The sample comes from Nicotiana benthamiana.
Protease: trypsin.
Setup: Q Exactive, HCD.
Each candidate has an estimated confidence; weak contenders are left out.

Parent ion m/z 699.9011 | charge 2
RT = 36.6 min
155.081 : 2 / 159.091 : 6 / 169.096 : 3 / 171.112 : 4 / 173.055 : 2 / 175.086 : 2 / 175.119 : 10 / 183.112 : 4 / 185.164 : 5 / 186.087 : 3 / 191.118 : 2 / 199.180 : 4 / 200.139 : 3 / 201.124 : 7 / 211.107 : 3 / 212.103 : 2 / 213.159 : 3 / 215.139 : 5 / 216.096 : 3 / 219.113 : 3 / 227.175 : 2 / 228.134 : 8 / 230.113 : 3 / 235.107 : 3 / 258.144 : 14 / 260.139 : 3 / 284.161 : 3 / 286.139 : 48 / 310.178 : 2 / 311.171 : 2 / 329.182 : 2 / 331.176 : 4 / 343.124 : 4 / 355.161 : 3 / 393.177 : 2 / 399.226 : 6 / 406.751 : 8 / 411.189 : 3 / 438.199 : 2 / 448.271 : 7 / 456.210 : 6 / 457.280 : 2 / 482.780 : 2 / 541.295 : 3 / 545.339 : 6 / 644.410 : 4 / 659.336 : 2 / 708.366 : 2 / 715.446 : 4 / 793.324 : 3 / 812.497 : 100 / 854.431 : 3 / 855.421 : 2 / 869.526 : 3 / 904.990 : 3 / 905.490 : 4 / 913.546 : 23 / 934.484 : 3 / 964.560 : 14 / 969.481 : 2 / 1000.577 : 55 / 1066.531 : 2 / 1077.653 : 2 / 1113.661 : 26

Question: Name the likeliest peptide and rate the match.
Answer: DGILSTPAVSAVIR
Match confidence: confident

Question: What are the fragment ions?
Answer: [(175.119, "y(1)+"), (545.339, "y(5)+"), (644.410, "y(6)+"), (715.446, "y(7)+"), (812.497, "y(8)+"), (406.751, "y(8)++"), (913.546, "y(9)+"), (457.280, "y(9)++"), (1000.577, "y(10)+"), (1113.661, "y(11)+"), (173.055, "b(2)+"), (286.139, "b(3)+"), (399.226, "b(4)+"), (448.271, "y(9)-H2O++"), (258.144, "a(3)+"), (169.096, "int PA"), (171.112, "int GI"), (183.112, "int LS-H2O"), (185.164, "int VI-CO"), (199.180, "int IL-CO"), (201.124, "int LS"), (213.159, "int VI"), (227.175, "int IL"), (329.182, "int AVSA")]

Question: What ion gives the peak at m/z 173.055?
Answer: m/z: 173.055 | Ion: b(2)+ | Description: the first 2 residues (DG), charge 1+

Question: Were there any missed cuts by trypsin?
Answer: It has none.

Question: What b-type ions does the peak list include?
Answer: b2, b3 and b4.